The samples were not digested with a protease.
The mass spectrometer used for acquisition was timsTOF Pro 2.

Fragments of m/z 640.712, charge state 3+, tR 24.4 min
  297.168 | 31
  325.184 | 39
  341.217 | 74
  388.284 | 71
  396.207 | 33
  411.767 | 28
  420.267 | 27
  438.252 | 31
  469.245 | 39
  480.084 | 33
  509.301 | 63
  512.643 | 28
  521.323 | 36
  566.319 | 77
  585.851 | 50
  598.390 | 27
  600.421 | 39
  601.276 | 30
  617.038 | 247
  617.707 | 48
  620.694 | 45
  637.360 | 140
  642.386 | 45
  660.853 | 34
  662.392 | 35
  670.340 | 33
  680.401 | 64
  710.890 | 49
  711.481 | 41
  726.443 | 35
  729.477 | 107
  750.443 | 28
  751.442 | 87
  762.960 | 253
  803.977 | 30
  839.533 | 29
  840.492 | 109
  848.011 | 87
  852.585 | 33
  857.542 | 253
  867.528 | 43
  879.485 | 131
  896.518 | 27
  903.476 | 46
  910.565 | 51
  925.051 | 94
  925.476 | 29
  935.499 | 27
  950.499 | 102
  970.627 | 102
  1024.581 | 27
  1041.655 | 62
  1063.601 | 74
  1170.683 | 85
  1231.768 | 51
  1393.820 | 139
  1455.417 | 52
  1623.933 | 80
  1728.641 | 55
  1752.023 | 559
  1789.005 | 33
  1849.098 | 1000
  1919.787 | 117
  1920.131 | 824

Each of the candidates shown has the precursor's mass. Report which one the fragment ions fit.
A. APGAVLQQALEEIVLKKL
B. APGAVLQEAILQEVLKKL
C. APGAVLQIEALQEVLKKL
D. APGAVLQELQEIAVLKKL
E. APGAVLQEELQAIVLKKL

C - APGAVLQIEALQEVLKKL.

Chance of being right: 0.99
Matched peaks:
  1849.098 y17
  1920.131 p
  1752.023 y16
  857.542 y7
  762.960 y13 2+
  617.038 y17 3+
  637.360 b7
  1393.820 y12-H2O
  879.485 b9
  840.492 y7-NH3
  729.477 y6
  950.499 b10
  970.627 y8
  925.051 y17 2+
  848.011 y15 2+
  1170.683 y10
  566.319 int. PGAVLQ
  341.217 int. VLQ
  1063.601 b11
  388.284 y3
  509.301 b6
  1041.655 y9
  585.851 y10 2+
  642.386 y11 2+
  867.528 y16-H2O 2+
  711.481 y6-H2O
  600.421 y5
  325.184 int. PGAV
  521.323 y9 2+
  1789.005 b17
  396.207 b5
  803.977 y14-NH3 2+
  839.533 y7-H2O
  750.443 b8
  420.267 y7-H2O 2+